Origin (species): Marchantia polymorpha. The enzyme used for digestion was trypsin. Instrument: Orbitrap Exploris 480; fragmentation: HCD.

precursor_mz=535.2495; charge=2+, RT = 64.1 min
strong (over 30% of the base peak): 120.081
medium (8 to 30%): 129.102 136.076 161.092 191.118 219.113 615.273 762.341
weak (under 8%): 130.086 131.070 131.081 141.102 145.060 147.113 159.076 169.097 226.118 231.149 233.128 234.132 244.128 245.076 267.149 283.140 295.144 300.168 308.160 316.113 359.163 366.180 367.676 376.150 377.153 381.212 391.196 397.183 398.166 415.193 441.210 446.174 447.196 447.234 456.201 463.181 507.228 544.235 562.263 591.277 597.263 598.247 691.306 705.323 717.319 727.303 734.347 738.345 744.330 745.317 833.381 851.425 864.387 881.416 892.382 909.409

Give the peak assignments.
m/z 161.09: y2 +AA
m/z 308.16: y3 +F
m/z 300.17: b3 +GNK
m/z 415.19: b4 +D
m/z 544.24: b5 +E
m/z 615.27: b6 +A
m/z 762.34: b7 +F
m/z 909.41: b8 +F
m/z 283.14: b3-NH3
m/z 397.18: b4-H2O
m/z 398.17: b4-NH3
m/z 597.26: b6-H2O
m/z 598.25: b6-NH3
m/z 744.33: b7-H2O
m/z 745.32: b7-NH3
m/z 892.38: b8-NH3
m/z 734.35: a7
m/z 881.42: a8
m/z 191.12: internal AF-CO
m/z 219.11: internal AF
m/z 244.13: internal KD
m/z 245.08: internal DE
m/z 267.15: internal FF-CO
m/z 295.14: internal FF
m/z 316.11: internal DEA
m/z 366.18: internal AFF
m/z 463.18: internal DEAF
m/z 120.08: immonium F

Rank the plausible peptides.
GNKDEAFFAA (99%)

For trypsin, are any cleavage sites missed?
1, C-terminal to K3.